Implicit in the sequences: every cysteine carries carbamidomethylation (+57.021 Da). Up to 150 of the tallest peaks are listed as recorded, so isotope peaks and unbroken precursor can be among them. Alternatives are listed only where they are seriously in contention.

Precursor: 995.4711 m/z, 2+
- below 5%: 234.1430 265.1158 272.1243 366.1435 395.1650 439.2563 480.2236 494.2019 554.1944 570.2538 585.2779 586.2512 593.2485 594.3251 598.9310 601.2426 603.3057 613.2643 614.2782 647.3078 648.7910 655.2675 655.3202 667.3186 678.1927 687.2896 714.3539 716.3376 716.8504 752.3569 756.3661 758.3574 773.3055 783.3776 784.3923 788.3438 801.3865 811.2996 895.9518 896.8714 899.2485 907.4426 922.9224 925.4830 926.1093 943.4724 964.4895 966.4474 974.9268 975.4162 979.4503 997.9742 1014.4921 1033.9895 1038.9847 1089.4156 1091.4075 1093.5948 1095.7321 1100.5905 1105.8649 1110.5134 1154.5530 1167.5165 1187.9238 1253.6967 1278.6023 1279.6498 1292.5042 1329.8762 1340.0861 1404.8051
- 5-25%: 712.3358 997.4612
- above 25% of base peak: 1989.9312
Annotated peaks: nothing assigned
Hits: unidentified
Measured neutral mass: 1988.928 Da

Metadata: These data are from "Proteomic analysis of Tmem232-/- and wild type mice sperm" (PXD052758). The origin of the sample is Mus musculus. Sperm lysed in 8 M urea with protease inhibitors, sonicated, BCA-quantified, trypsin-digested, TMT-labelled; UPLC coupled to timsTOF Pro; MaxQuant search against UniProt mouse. Sample conditions: material: sperm from caudal epididymis; time: 8 weeks old; multiplexed genotypes: Tmem232 knockout and wild type. The enzyme used for digestion was trypsin. Which instrument? timsTOF Pro. Peaks come from MaxQuant's processed lists, in which most multiply charged fragments are given as 1+.